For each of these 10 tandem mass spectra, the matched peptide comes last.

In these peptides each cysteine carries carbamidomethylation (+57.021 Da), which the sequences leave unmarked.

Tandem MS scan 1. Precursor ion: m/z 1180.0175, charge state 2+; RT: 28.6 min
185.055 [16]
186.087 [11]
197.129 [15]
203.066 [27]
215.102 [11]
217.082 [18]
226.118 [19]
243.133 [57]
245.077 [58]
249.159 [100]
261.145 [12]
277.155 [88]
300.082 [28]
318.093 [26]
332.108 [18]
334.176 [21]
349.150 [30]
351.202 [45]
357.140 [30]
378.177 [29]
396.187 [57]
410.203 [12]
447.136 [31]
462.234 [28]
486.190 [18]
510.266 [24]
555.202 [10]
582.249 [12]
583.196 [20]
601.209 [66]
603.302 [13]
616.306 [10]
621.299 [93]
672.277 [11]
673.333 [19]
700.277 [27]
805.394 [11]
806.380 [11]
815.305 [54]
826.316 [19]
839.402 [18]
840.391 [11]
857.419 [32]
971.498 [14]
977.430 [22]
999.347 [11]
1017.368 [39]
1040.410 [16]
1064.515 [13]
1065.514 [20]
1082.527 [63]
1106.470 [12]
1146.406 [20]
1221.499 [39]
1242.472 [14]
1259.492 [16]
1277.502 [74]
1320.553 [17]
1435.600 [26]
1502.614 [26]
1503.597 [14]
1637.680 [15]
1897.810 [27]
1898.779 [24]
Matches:
1. LYGQPGGPSPQPSGDEDVDSDEL	90%
Precursor mass error: +2.9 ppm
Annotation: y2-H2O = 243.133, a2 = 249.159, y2 = 261.145, b2 = 277.155, int DSD-H2O = 300.082, int DSD = 318.093, int SDE = 332.108, b3 = 334.176, int YGQ = 349.150, int PSGD = 357.140, int PGGPS = 396.187, int PSPQ = 410.203, int DSDE = 447.136, b4 = 462.234, int PQPSGD = 582.249, int PSGDED = 601.209, b6 = 616.306, b7 = 673.333, b9-H2O = 839.402, b9-NH3 = 840.391, b9 = 857.419, b11-H2O = 1064.515, b11-NH3 = 1065.514, b11 = 1082.527, y12-H2O = 1259.492, y12 = 1277.502, y14 = 1502.614, y19 = 1897.810

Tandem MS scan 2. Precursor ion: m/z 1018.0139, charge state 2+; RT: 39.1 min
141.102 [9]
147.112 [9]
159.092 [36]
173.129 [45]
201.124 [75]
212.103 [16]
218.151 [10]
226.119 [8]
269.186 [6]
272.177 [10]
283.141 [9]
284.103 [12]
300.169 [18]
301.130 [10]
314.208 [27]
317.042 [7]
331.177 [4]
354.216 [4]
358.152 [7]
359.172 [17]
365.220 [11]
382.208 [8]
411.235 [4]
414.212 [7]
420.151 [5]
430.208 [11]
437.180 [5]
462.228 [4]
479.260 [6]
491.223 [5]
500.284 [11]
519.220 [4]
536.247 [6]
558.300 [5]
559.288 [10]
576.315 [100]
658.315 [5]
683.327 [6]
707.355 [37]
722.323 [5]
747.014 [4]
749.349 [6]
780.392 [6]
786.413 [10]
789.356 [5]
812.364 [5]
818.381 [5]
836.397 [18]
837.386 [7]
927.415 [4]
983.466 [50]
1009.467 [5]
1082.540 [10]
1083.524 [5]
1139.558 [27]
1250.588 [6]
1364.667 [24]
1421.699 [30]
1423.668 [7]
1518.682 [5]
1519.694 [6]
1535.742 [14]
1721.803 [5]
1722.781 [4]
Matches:
1. TVIWNGPQGVFEMPNFAK	99%
Precursor mass error: +4.9 ppm | Organism: Plasmodium falciparum
Annotation: y1 = 147.112, immonium W = 159.092, a2 = 173.129, b2 = 201.124, int PN = 212.103, y2 = 218.151, int PQ = 226.119, int IW-CO = 272.177, int GPQ = 283.141, int IW = 300.169, int WN = 301.130, b3 = 314.208, int WNG = 358.152, int PNF = 359.172, y3 = 365.220, int PQGV = 382.208, int IWN = 414.212, int PNFA = 430.208, y4-NH3 = 462.228, y4 = 479.260, b4 = 500.284, y5-NH3 = 559.288, y5 = 576.315, y6 = 707.355, y7-H2O = 818.381, y7 = 836.397, y8 = 983.466, y9 = 1082.540, y10 = 1139.558, y11-NH3 = 1250.588, y12 = 1364.667, y13 = 1421.699, y14-NH3 = 1518.682, y14-NH3 isotope = 1519.694, y14 = 1535.742, y15 = 1721.803

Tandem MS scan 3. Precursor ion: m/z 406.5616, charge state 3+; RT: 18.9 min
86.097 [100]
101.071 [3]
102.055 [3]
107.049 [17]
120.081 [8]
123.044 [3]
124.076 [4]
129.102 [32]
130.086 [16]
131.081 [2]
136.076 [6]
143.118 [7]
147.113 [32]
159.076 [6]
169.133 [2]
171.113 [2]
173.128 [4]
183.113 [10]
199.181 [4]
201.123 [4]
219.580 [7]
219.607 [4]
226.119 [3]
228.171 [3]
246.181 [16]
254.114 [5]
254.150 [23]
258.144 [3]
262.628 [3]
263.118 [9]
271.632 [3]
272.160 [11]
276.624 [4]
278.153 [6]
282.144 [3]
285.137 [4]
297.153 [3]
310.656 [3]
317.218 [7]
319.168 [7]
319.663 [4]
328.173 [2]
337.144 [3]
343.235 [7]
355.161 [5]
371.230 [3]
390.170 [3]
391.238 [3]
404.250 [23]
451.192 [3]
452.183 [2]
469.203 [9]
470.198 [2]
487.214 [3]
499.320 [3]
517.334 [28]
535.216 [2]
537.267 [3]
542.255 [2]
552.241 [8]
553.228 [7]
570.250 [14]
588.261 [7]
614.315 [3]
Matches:
1. EDKNTILSAVK	99%
Precursor mass error: -2.7 ppm
Annotation: immonium L/I = 86.097, a1 = 102.055, y1-H2O = 129.102, y1-NH3 = 130.086, int SA-CO = 131.081, int AV-CO = 143.118, y1 = 147.113, int SA = 159.076, int AV = 171.113, int LS-CO = 173.128, int LS-H2O = 183.113, int LS = 201.123, y2-H2O = 228.171, y2 = 246.181, int LSA-H2O = 254.150, int SAV = 258.144, int LSA = 272.160, y3 = 317.218, b3-H2O = 355.161, int LSAV = 371.230, y4 = 404.250, b4-H2O = 469.203, b4 = 487.214, y5-H2O = 499.320, y5 = 517.334, b5-H2O = 570.250, b5 = 588.261

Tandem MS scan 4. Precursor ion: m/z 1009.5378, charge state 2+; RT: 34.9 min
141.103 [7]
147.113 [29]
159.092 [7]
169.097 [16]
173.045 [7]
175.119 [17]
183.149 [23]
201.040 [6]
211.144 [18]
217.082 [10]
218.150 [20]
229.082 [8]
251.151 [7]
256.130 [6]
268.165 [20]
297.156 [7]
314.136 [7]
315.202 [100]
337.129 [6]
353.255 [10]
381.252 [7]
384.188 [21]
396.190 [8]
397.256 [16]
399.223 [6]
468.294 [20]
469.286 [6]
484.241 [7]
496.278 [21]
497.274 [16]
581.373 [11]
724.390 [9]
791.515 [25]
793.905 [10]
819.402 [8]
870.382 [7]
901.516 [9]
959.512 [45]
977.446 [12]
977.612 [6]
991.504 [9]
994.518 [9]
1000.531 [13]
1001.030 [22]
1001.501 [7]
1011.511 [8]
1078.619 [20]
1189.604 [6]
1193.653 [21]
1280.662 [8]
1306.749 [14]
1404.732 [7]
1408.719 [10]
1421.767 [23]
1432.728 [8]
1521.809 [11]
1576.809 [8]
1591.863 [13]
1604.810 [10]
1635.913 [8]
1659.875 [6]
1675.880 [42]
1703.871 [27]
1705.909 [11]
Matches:
1. SEPLGLDLDTGEPIIAHLK	90%
Precursor mass error: -6.0 ppm | Organism: Plasmodium falciparum
Annotation: y1 = 147.113, b2 = 217.082, int PLG = 268.165, b3 = 314.136, int PLGL = 381.252, y3 = 397.256, int LGLD = 399.223, y4 = 468.294, b5 = 484.241, int PLGLD = 496.278, y5 = 581.373, y7 = 791.515, y17^2+ = 901.516, precursor-H2O^2+ = 1000.531, precursor-NH3^2+ = 1001.030, y10 = 1078.619, y11 = 1193.653, y12 = 1306.749, y13-NH3 = 1404.732, y13 = 1421.767, y15 = 1591.863

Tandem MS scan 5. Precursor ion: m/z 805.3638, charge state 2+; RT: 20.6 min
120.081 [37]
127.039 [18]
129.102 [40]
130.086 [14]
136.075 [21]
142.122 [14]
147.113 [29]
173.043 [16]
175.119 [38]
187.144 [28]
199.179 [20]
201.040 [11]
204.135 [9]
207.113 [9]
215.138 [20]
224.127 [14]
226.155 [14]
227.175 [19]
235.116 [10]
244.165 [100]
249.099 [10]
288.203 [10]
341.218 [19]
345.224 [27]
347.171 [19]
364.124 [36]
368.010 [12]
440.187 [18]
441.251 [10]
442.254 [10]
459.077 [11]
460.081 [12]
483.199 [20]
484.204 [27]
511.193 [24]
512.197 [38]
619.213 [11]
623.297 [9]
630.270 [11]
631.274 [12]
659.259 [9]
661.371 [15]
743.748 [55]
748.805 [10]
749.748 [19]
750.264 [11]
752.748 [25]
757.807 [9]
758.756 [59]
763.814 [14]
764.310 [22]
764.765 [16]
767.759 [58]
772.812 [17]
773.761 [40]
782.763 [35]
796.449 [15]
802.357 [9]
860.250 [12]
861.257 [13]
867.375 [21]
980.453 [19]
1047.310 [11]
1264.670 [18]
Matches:
1. ITDDGQIDETYDPK	90%
Precursor mass error: -1.5 ppm | Organism: Plasmodium falciparum
Annotation: y1-H2O = 129.102, y1-NH3 = 130.086, immonium Y = 136.075, y1 = 147.113, a2 = 187.144, b2 = 215.138, y2-H2O = 226.155, y2 = 244.165, b5-H2O = 484.204, y5 = 623.297, b6 = 630.270, y7 = 867.375, y8 = 980.453

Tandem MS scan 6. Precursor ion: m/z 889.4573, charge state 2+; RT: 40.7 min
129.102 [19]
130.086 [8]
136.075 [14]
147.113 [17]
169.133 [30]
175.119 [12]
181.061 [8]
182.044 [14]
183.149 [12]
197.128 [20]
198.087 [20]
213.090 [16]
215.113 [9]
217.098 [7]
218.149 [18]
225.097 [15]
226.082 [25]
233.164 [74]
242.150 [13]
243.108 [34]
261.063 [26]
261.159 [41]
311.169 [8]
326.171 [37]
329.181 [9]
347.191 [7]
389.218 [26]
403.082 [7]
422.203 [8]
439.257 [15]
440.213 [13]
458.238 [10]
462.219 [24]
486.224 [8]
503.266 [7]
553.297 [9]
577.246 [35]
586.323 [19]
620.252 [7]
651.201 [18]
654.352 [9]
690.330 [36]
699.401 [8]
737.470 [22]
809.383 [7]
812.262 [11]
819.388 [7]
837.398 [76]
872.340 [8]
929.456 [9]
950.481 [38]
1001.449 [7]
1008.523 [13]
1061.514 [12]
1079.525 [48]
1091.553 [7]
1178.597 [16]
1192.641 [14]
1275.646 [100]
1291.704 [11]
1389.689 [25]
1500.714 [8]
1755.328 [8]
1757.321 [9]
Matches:
1. FLQNPVEIFIDDEAK	99%
Precursor mass error: +3.7 ppm | Organism: Plasmodium falciparum
Annotation: y1-H2O = 129.102, y1-NH3 = 130.086, y1 = 147.113, int PV-CO = 169.133, int PV = 197.128, int QN-CO = 215.113, y2 = 218.149, a2 = 233.164, int LQ = 242.150, int QN = 243.108, b2 = 261.159, int NPV = 311.169, int PVE = 326.171, y3-H2O = 329.181, y3 = 347.191, b3 = 389.218, int PVEI = 439.257, int NPVE = 440.213, y4 = 462.219, y5 = 577.246, int PVEIF = 586.323, y6 = 690.330, y7-H2O = 819.388, y7 = 837.398, y8 = 950.481, y9-H2O = 1061.514, y9 = 1079.525, y10 = 1178.597, y11 = 1275.646, y12 = 1389.689, y13-NH3 = 1500.714

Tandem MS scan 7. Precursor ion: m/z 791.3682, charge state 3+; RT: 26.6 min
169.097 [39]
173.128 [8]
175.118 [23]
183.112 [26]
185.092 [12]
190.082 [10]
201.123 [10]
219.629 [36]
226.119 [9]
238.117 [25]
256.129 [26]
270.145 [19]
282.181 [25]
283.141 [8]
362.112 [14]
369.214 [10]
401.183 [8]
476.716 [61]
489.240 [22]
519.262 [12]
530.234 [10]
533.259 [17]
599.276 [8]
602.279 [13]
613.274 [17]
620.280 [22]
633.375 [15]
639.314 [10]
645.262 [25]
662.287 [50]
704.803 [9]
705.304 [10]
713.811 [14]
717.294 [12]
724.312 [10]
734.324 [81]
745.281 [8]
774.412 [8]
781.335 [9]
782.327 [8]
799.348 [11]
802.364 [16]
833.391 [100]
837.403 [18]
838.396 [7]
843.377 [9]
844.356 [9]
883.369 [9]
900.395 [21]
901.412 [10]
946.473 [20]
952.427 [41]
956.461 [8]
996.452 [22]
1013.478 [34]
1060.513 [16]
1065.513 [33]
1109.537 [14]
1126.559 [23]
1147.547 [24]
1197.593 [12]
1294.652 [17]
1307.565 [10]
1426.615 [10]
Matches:
1. YGAHTHGIDICSNIVNMANER	99%
Precursor mass error: +1.3 ppm | Organism: Plasmodium falciparum
Annotation: y1 = 175.118, int CSN = 362.112, b9^2+ = 476.716, y4 = 489.240, b5 = 530.234, b10^2+ = 533.259, b11^2+ = 613.274, y5 = 620.280, b13-H2O^2+ = 704.803, b13-NH3^2+ = 705.304, b13^2+ = 713.811, y6-NH3 = 717.294, b7 = 724.312, y6 = 734.324, y7 = 833.391, b8 = 837.403, y8 = 946.473, b9 = 952.427, y9 = 1060.513, b10 = 1065.513, y10 = 1147.547, b13 = 1426.615

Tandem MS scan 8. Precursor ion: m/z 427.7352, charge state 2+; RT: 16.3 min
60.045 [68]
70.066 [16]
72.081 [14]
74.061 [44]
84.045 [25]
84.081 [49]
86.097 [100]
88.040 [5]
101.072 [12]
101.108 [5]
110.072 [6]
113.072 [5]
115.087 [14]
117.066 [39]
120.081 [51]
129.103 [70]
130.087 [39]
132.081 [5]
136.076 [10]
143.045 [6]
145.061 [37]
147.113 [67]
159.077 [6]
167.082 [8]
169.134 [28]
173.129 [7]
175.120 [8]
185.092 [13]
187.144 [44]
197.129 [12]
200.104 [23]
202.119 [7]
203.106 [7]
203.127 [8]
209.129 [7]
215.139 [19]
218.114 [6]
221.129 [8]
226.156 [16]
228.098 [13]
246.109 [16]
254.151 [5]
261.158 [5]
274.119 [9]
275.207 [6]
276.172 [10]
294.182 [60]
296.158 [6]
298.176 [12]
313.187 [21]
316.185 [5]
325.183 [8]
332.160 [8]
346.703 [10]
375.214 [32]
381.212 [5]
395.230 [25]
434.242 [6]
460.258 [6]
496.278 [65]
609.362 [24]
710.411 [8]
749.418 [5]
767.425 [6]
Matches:
1. SGTITTFK	99%
Precursor mass error: +1.5 ppm | Organism: Plasmodium falciparum
Annotation: a1 = 60.045, immonium T = 74.061, immonium K-NH3 = 84.081, immonium L/I = 86.097, immonium K = 101.108, a2 = 117.066, immonium F = 120.081, y1-H2O = 129.103, y1-NH3 = 130.087, b2 = 145.061, y1 = 147.113, int GT = 159.077, int TI-CO = 187.144, int TI-H2O = 197.129, int TI = 215.139, a3 = 218.114, b3-H2O = 228.098, b3 = 246.109, y2-H2O = 276.172, y2 = 294.182, int TIT-H2O = 298.176, int TIT = 316.185, y6-H2O^2+ = 346.703, y7-H2O^2+ = 375.214, y3 = 395.230, y4 = 496.278, y5 = 609.362, y6 = 710.411, y7-H2O = 749.418, y7 = 767.425

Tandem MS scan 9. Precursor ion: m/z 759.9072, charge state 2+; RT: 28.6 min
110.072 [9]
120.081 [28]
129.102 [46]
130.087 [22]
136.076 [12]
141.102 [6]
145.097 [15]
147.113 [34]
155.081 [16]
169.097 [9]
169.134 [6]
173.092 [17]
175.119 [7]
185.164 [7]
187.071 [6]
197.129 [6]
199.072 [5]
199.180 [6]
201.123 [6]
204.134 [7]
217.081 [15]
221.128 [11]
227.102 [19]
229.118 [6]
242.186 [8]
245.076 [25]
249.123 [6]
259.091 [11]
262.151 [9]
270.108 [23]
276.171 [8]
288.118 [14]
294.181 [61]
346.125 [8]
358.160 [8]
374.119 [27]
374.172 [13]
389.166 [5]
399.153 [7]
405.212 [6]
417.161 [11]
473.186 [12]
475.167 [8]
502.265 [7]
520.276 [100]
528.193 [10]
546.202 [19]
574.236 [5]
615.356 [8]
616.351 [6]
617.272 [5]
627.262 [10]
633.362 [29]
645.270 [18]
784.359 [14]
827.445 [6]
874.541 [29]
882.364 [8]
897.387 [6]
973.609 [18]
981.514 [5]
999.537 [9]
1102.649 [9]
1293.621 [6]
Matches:
1. ATDEEVIKLPEFK	99%
Precursor mass error: +1.4 ppm | Organism: Plasmodium falciparum
Annotation: immonium F = 120.081, y1-H2O = 129.102, y1-NH3 = 130.087, a2 = 145.097, y1 = 147.113, b2-H2O = 155.081, b2 = 173.092, int TD-H2O = 199.072, int EV-CO = 201.123, int TD = 217.081, int PE = 227.102, int EV = 229.118, int IK = 242.186, int DE = 245.076, int EE = 259.091, b3-H2O = 270.108, y2-H2O = 276.171, b3 = 288.118, y2 = 294.181, int TDE = 346.125, int EEV = 358.160, int DEE = 374.119, int PEF = 374.172, a4 = 389.166, b4-H2O = 399.153, y3-H2O = 405.212, b4 = 417.161, int DEEV = 473.186, int TDEE = 475.167, y4-H2O = 502.265, y4 = 520.276, b5-H2O = 528.193, b5 = 546.202, y5-H2O = 615.356, y10^2+ = 616.351, b6-H2O = 627.262, y5 = 633.362, b6 = 645.270, y7 = 874.541, y8 = 973.609, b9 = 999.537, y9 = 1102.649

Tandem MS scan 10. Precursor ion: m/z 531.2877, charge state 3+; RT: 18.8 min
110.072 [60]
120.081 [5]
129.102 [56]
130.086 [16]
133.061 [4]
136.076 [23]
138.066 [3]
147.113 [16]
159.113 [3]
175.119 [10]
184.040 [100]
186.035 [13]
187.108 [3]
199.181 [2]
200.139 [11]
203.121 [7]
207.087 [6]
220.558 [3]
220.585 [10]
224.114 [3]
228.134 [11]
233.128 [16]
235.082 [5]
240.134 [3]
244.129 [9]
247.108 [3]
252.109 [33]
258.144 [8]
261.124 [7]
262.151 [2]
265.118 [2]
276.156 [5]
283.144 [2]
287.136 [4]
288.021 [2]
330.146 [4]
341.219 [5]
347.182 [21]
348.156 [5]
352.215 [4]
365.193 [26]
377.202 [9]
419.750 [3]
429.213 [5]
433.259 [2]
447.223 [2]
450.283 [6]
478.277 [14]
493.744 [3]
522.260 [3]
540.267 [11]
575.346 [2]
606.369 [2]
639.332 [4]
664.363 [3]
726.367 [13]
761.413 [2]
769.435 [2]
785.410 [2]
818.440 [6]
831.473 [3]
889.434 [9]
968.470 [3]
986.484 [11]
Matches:
1. HNLIKPYSVYTEK	99%
Precursor mass error: +0.4 ppm | Organism: Plasmodium falciparum
Annotation: immonium H = 110.072, y1-H2O = 129.102, y1-NH3 = 130.086, immonium Y = 136.076, y1 = 147.113, int SV-CO = 159.113, int SV = 187.108, int NL-CO = 200.139, a2 = 224.114, int NL = 228.134, int PY-CO = 233.128, b2-NH3 = 235.082, int YT-H2O = 247.108, b2 = 252.109, y2-H2O = 258.144, int PY = 261.124, int YT = 265.118, y2 = 276.156, int PYS-H2O = 330.146, int NLI = 341.219, b3-H2O = 347.182, int PYS = 348.156, b6^2+ = 352.215, b3 = 365.193, y3 = 377.202, int PYSV = 447.223, a4 = 450.283, b4 = 478.277, y8^2+ = 493.744, y4-H2O = 522.260, y4 = 540.267, b5 = 606.369, y5 = 639.332, y6 = 726.367, y7 = 889.434, y8-H2O = 968.470, y8 = 986.484

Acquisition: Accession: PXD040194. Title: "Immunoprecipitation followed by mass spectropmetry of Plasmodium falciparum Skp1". The specimen is from Plasmodium falciparum 3D7. Protein cleavage by trypsin. Which instrument and fragmentation? Q Exactive HF and HCD.